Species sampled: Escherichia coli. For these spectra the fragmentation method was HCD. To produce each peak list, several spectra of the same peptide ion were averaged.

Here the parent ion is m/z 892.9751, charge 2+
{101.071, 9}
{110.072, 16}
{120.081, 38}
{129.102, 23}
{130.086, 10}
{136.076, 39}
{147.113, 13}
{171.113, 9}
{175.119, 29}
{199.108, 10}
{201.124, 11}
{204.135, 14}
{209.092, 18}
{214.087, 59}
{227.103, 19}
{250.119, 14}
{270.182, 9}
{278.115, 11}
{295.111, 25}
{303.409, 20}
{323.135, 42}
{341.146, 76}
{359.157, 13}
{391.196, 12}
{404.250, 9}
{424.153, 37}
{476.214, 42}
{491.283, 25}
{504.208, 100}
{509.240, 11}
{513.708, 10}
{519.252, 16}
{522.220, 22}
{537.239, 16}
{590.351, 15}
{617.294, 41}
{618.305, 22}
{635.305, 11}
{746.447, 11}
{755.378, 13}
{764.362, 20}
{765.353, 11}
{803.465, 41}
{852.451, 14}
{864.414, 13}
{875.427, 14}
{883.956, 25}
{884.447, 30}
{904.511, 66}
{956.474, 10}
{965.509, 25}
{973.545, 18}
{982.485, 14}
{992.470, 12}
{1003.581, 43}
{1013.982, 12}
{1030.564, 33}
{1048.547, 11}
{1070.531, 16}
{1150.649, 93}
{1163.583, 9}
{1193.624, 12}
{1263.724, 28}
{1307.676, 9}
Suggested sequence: (+42.01)-TTNYIFVTGGVVSSLGK
P(correct): 99%
Modified residues: acetylation on the N-terminus | Chemical formula: C81H129N19O26 | Theoretical neutral mass: 1783.9356 Da | Intensity explained: 58% | Protein: CTP synthase (pyrG, P0A7E5) | Residues: 2-18 | Protein's organism: Escherichia coli | Order not fixed by the main ion series: T1-N3, G10-V11, S14-L15
Assigned peaks: immonium F 120.08, y1-H2O 129.10, y1-NH3 130.09, immonium Y 136.08, y1 147.11, internal-LG 171.11, internal-VT 201.12, y2 204.14, b2-H2O 227.10, internal-NY-CO 250.12, internal-NY 278.12, b3-H2O 341.15, b3 359.16, internal-NYI 391.20, y4 404.25, y5 491.28, b4-H2O 504.21, b4 522.22, y6 590.35, b5-H2O 617.29, b5-H2O iso1 618.31, b5 635.31, y8 746.45, b6-H2O 764.36, b6-NH3 765.35, y9 803.47, b7-NH3 864.41, y10 904.51, b8 982.49, y11 1003.58, y12 1150.65, y13 1263.72